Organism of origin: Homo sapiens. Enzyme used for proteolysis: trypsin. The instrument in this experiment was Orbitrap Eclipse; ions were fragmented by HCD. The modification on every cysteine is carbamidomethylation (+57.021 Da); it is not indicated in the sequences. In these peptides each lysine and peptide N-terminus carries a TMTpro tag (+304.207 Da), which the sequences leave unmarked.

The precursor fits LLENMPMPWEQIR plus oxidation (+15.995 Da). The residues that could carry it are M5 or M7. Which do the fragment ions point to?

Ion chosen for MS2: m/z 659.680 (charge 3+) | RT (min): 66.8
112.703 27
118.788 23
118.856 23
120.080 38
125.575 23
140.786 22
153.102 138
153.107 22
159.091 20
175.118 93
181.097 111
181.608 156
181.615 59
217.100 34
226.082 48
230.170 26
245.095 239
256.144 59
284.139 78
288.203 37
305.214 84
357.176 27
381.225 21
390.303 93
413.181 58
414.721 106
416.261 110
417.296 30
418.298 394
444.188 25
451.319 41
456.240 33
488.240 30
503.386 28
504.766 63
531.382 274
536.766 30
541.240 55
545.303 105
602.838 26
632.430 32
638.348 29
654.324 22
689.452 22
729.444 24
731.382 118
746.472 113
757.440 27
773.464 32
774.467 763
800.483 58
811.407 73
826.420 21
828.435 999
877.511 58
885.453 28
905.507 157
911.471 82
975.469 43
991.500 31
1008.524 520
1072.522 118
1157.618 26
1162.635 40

When tested against b5 at 905.507, y7 at 975.469 and y8 at 1072.522, the placement at M7 holds and the placement at M5 does not. The site of modification is M7; the peptide is LLENMPM[Oxidation]PWEQIR.

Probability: 99%
Peak identities:
* 159.091 = immonium W
* 175.118 = y1
* 217.100 = internal PM[Oxidation]-CO
* 245.095 = internal PM[Oxidation]
* 256.144 = internal PW-CO
* 284.139 = internal PW
* 288.203 = y2
* 305.214 = whole tag
* 357.176 = internal LEN
* 390.303 = a1
* 413.181 = internal PWE
* 414.721 = y6²⁺
* 416.261 = y3
* 418.298 = b1
* 444.188 = internal WEQ
* 456.240 = y7-CH4SO²⁺
* 488.240 = y7²⁺
* 503.386 = a2
* 504.766 = y8-CH4SO²⁺
* 531.382 = b2
* 536.766 = y8²⁺
* 541.240 = internal PWEQ
* 545.303 = y4
* 632.430 = a3
* 638.348 = precursor-CH4SO³⁺
* 654.324 = internal PWEQI
* 731.382 = y5
* 746.472 = a4
* 757.440 = b4-NH3
* 774.467 = b4
* 811.407 = y6-NH3
* 828.435 = y6
* 877.511 = a5
* 905.507 = b5
* 911.471 = y7-CH4SO
* 975.469 = y7
* 1008.524 = y8-CH4SO
* 1072.522 = y8